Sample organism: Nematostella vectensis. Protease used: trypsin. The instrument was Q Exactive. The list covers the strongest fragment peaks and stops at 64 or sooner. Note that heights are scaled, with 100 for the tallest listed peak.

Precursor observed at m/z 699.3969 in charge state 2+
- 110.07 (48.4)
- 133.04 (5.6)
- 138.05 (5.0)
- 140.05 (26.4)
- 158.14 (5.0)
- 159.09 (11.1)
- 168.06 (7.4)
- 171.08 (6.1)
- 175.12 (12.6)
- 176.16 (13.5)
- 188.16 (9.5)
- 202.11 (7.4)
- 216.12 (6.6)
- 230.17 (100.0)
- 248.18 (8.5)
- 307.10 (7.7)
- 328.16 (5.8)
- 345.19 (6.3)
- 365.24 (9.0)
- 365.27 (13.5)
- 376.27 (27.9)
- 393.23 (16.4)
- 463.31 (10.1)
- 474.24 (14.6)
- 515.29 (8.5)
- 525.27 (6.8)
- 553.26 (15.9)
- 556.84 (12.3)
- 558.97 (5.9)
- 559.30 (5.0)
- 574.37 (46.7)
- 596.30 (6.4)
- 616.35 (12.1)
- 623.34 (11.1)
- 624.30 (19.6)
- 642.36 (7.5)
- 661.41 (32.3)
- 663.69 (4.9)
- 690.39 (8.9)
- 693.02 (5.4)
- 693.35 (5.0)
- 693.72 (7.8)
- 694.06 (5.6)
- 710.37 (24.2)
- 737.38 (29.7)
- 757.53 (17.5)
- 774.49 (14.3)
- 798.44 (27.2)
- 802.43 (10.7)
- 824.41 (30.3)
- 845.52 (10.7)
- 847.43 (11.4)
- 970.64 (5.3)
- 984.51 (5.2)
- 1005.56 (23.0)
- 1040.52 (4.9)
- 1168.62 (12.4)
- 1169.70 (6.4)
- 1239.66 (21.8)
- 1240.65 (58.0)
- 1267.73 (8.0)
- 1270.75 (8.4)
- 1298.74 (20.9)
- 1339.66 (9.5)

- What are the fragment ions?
  133.04 immonium C(cam), 230.17 intact tag, 365.24 a1, 376.27 y1, 393.23 b1, 525.27 a2, 553.26 b2, 574.37 y3, 596.30 a3, 624.30 b3, 661.41 y4, 690.39 precursor-H2O^2, 737.38 b4, 774.49 y5, 824.41 b5, 845.52 y6, 1005.56 y7

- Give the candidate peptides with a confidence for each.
  (+229.16)-YC(+57.02)ALSPTK(+229.16), probability 99%

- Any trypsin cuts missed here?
  Zero missed sites.

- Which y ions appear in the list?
  y1, y3, y4, y5, y6 and y7.

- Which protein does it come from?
  ShKT domain-containing protein (NEMVEDRAFT_v1g247194, A7SSR7), residues 75 to 82.